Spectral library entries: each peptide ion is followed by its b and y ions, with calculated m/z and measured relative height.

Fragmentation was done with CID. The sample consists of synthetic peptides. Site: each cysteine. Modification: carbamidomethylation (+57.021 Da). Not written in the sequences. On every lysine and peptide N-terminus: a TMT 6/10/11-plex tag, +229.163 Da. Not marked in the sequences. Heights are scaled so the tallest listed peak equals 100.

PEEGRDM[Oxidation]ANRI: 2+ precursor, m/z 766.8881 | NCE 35
picco 735.345 int. 100 y6
picco 701.341 int. 6 b10(2+)
picco 913.458 int. 6 b6
picco 620.318 int. 4 y5
picco 585.308 int. 2 b3

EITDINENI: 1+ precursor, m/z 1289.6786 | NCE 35
picco 688.371 int. 100 b4
picco 1044.541 int. 60 b7
picco 1158.584 int. 51 b8
picco 801.456 int. 46 b5
picco 915.498 int. 30 b6
picco 472.297 int. 10 b2
picco 573.345 int. 10 b3
picco 359.213 int. 2 b1
picco 818.389 int. 2 y7
picco 931.473 int. 1 y8

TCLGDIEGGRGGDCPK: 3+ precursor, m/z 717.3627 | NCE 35
picco 759.364 int. 100 b13(2+)
picco 687.854 int. 74 y11(2+)
picco 776.381 int. 41 b5
picco 633.359 int. 39 y3
picco 566.790 int. 18 y9(2+)
picco 376.276 int. 14 y1
picco 1018.530 int. 11 y7
picco 473.328 int. 10 y2
picco 644.829 int. 9 b10(2+)
picco 862.429 int. 6 y6
picco 910.435 int. 6 y15(2+)
picco 701.851 int. 5 b12(2+)
picco 773.878 int. 5 y13(2+)
picco 839.380 int. 5 b14(2+)
picco 889.465 int. 5 b6
picco 491.249 int. 3 b2
picco 604.333 int. 3 b3
picco 661.354 int. 3 b4
picco 673.340 int. 3 b11(2+)
picco 331.218 int. 2 b1
picco 631.311 int. 2 y10(2+)
picco 805.408 int. 2 y5
picco 830.420 int. 2 y14(2+)
picco 745.367 int. 1 y12(2+)
picco 748.386 int. 1 y4
picco 1075.552 int. 1 y8
picco 1132.573 int. 1 y9

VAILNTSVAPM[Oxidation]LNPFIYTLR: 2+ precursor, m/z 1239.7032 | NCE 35
picco 1098.672 int. 100 b9
picco 1380.734 int. 62 y11
picco 1451.771 int. 43 y12
picco 1027.635 int. 33 b8
picco 626.444 int. 24 b4
picco 909.519 int. 24 y7
picco 928.567 int. 24 b7
picco 513.360 int. 19 b3
picco 740.487 int. 19 b5
picco 841.534 int. 19 b6
picco 400.276 int. 10 b2
picco 552.314 int. 10 y4
picco 1023.562 int. 10 y8
picco 1550.840 int. 10 y13
picco 1569.887 int. 10 b13
picco 1637.872 int. 10 y14
picco 1738.920 int. 10 y15
picco 1852.963 int. 10 y16
picco 1966.047 int. 10 y17
picco 1136.646 int. 5 y9
picco 1195.725 int. 5 b10

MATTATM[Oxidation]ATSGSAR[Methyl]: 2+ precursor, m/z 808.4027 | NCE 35
picco 705.380 int. 100 b5
picco 432.248 int. 75 b2
picco 361.211 int. 71 b1
picco 1255.595 int. 68 y13
picco 533.295 int. 64 b3
picco 634.343 int. 61 b4
picco 1184.558 int. 60 y12
picco 1083.510 int. 59 y11
picco 911.425 int. 48 y9
picco 663.342 int. 44 y7
picco 982.462 int. 44 y10
picco 1024.500 int. 32 b8
picco 404.225 int. 28 y4
picco 953.463 int. 24 b7
picco 491.257 int. 22 y5
picco 592.305 int. 22 y6
picco 1125.548 int. 17 b9
picco 1427.671 int. 15 b13
picco 1212.580 int. 9 b10
picco 1356.634 int. 9 b12
picco 491.735 int. 7 y10(2+)
picco 405.692 int. 5 y8(2+)
picco 260.172 int. 3 y2
picco 347.204 int. 3 y3
picco 1269.602 int. 3 b11
picco 332.175 int. 2 y7(2+)
picco 456.216 int. 2 y9(2+)

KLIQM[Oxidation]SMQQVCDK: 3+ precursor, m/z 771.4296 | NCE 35
picco 750.402 int. 100 y4
picco 651.333 int. 20 y3
picco 376.276 int. 13 y1
picco 717.914 int. 13 b8(2+)
picco 831.478 int. 13 b10(2+)
picco 969.007 int. 13 b12(2+)
picco 653.885 int. 8 b7(2+)
picco 781.944 int. 7 b9(2+)
picco 878.460 int. 6 y5
picco 471.331 int. 5 b4(2+)
picco 686.317 int. 5 y9(2+)
picco 407.302 int. 4 b3(2+)
picco 491.303 int. 4 y2
picco 588.365 int. 4 b6(2+)
picco 1006.519 int. 4 y6
picco 587.428 int. 3 b1
picco 544.849 int. 2 b5(2+)
picco 612.799 int. 2 y8(2+)
picco 700.512 int. 2 b2
picco 813.596 int. 2 b3
picco 941.655 int. 2 b4
picco 1306.763 int. 2 b7
picco 503.763 int. 1 y6(2+)
picco 911.493 int. 1 b11(2+)
picco 1137.559 int. 1 y7

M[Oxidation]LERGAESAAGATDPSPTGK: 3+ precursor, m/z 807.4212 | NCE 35
picco 815.482 int. 100 y6
picco 631.398 int. 43 y4
picco 695.353 int. 11 b12(2+)
picco 794.904 int. 11 y15(2+)
picco 895.433 int. 11 b16(2+)
picco 659.835 int. 9 b11(2+)
picco 718.430 int. 9 y5
picco 316.202 int. 7 y4(2+)
picco 408.245 int. 7 y6(2+)
picco 433.297 int. 7 y2
picco 775.433 int. 7 b4
picco 930.509 int. 7 y7
picco 534.345 int. 5 y3
picco 1031.557 int. 5 y8
picco 1032.535 int. 5 b7
picco 1605.774 int. 5 b14
picco 376.276 int. 2 y1
picco 619.332 int. 2 b3
picco 631.324 int. 2 b10(2+)
picco 1022.529 int. 2 y19(2+)
picco 1389.699 int. 2 b12

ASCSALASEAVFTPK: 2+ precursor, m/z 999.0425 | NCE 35
picco 1276.641 int. 100 b11
picco 1524.757 int. 99 b13
picco 890.460 int. 78 b7
picco 1423.709 int. 74 b12
picco 721.445 int. 72 y4
picco 819.423 int. 72 b6
picco 1177.572 int. 69 b10
picco 1107.625 int. 68 y8
picco 1178.662 int. 64 y9
picco 891.550 int. 61 y6
picco 1106.535 int. 53 b9
picco 977.492 int. 48 b8
picco 820.513 int. 41 y5
picco 376.276 int. 31 y1
picco 1291.746 int. 19 y10
picco 1020.593 int. 15 y7
picco 1696.878 int. 11 y14
picco 589.835 int. 9 y9(2+)
picco 1362.783 int. 9 y11
picco 1449.815 int. 8 y12
picco 1609.846 int. 6 y13
picco 301.207 int. 3 b1
picco 554.316 int. 2 y8(2+)
picco 1621.809 int. 2 b14
picco 635.302 int. 1 b4

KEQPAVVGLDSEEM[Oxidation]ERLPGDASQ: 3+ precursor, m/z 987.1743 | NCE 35
picco 1193.638 int. 100 b17(2+)
picco 748.448 int. 36 b10(2+)
picco 574.247 int. 28 y6
picco 1137.096 int. 26 b16(2+)
picco 556.347 int. 25 b6(2+)
picco 605.882 int. 24 b7(2+)
picco 634.392 int. 19 b8(2+)
picco 506.813 int. 14 b5(2+)
picco 1328.189 int. 14 b20(2+)
picco 1363.707 int. 14 b21(2+)
picco 921.006 int. 13 b13(2+)
picco 856.485 int. 11 b12(2+)
picco 690.934 int. 10 b9(2+)
picco 1407.223 int. 9 b22(2+)
picco 843.432 int. 8 y8
picco 844.529 int. 8 b3
picco 687.331 int. 7 y7
picco 1059.045 int. 7 b15(2+)
picco 1464.627 int. 7 y13
picco 422.768 int. 6 b3(2+)
picco 791.964 int. 6 b11(2+)
picco 1111.688 int. 6 b6
picco 1210.756 int. 6 b7
picco 1248.552 int. 5 y11
picco 1119.510 int. 4 y10
picco 1579.654 int. 4 y14
picco 1749.760 int. 4 y16
picco 471.295 int. 3 b4(2+)
picco 716.471 int. 3 b2
picco 1270.675 int. 3 b19(2+)
picco 1495.888 int. 3 b10
picco 358.739 int. 2 b2(2+)
picco 587.428 int. 2 b1
picco 972.474 int. 2 y9
picco 1012.619 int. 2 b5
picco 1377.595 int. 2 y12
picco 1848.828 int. 2 y17
picco 924.918 int. 1 y17(2+)
picco 994.524 int. 1 b14(2+)
picco 1242.164 int. 1 b18(2+)
picco 1267.777 int. 1 b8
picco 1380.861 int. 1 b9